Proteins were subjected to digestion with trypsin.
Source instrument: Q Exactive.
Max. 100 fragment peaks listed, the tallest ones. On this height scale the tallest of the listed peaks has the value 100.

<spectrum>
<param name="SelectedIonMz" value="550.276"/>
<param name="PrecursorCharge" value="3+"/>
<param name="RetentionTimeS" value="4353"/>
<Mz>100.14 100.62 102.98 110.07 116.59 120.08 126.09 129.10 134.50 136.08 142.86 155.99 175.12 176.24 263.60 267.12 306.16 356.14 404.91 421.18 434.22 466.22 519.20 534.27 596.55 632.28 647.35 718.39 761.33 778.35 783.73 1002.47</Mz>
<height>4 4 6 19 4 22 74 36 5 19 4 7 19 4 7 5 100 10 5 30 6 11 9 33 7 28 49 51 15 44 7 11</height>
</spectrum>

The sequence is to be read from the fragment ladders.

A neutral mass of 1647.806 Da follows from the precursor at m/z 550.276 with charge 3+.

In the y series, reading runs from the C-terminus and begins at water plus a proton (19.018):
y1 175.12: +156.10 = R
y2 306.16: +131.04 = M
y3 421.18: +115.02 = D
y4 534.27: +113.09 = L/I
y5 647.35: +113.08 = L/I
y6 718.39: +71.04 = A
Delta (MH+ - last y): 930.42 = a gap (residues unknown)

b ladder (N-terminus first), start = proton (1.007):
b? 356.14: +355.13 = a gap (residues unknown)
b? 519.20: +163.06 = Y
b? 632.28: +113.08 = L/I
b? 761.33: +129.05 = E
b? 1002.47: +241.14 = possibly L/I + Q (order not shown)

From b 761.33, y 718.39 and the neutral mass: 170.10 = possibly A + V, or G + L/I (order not shown)

These singly charged ions give only part of the sequence: [355.13]YLE[170.10]ALLDMR. Leu and Ile weigh the same, so both are written L.

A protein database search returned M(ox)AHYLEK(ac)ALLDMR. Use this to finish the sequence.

- M(ox)AH: calculated 355.131, observed 355.13
- K(ac): calculated 170.106, observed 170.10
Peptide mass: 1647.811 Da (calculated).

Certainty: almost certain, 98%
Labelled peaks: y1 at 175.12 | y2 at 306.16 | y3 at 421.18 | y4 at 534.27 | y5 at 647.35 | y6 at 718.39 | b3 at 356.14 | b4 at 519.20 | b5 at 632.28 | b6 at 761.33 | b7^2 at 466.22 | b8 at 1002.47 | immonium H at 110.07 | immonium K(ac)-NH3 at 126.09 | immonium Y at 136.08